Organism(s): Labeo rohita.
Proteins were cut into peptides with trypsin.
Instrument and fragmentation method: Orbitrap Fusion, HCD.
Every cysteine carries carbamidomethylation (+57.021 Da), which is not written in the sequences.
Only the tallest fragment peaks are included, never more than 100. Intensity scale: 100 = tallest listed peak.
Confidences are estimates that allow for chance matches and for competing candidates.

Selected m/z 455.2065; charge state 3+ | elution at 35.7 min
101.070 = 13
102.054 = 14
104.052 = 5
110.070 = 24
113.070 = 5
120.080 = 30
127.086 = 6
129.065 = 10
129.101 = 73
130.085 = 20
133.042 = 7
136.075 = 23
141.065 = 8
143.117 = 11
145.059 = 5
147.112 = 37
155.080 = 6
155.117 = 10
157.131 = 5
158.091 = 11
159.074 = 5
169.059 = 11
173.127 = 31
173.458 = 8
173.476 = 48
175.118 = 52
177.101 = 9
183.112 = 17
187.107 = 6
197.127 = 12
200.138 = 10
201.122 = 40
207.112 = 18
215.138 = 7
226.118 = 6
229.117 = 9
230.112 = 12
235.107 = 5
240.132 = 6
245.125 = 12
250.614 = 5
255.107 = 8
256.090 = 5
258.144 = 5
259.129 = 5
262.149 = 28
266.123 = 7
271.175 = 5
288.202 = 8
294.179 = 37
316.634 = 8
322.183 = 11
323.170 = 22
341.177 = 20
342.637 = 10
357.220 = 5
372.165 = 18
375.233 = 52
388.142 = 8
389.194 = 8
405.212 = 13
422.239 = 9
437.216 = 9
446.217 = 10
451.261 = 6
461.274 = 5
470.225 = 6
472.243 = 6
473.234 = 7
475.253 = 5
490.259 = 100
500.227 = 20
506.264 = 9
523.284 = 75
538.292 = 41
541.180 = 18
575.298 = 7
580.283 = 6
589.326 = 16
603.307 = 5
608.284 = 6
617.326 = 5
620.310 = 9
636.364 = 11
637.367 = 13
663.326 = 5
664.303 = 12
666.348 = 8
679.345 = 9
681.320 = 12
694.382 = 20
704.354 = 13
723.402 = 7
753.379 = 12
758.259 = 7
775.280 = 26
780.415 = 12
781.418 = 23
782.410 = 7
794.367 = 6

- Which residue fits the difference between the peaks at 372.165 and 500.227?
  gap=128.062; residue=glutamine (Q); residue mass=128.059

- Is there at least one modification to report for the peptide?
  None.

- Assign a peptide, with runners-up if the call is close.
  SFHQCDVDLSR (confidence 99%)

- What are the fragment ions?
  175.12 -> y1 +R, 262.15 -> y2 +S, 375.23 -> y3 +L, 490.26 -> y4 +D, 589.33 -> y5 +V, 704.35 -> y6 +D, 235.11 -> b2 +SF, 372.17 -> b3 +H, 500.23 -> b4 +Q, 250.61 -> b4(2+), 775.28 -> b6 +CD, 388.14 -> b6(2+), 158.09 -> y1-NH3, 245.13 -> y2-NH3, 357.22 -> y3-H2O, 473.23 -> y4-NH3, 758.26 -> b6-NH3, 207.11 -> a2, 541.18 -> int. HQCD, 101.07 -> Q immonium, 110.07 -> H immonium, 120.08 -> F immonium, 133.04 -> C(cam) immonium

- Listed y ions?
  y1, y2, y3, y4, y5 and y6.

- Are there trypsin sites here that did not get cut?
  Count: 0.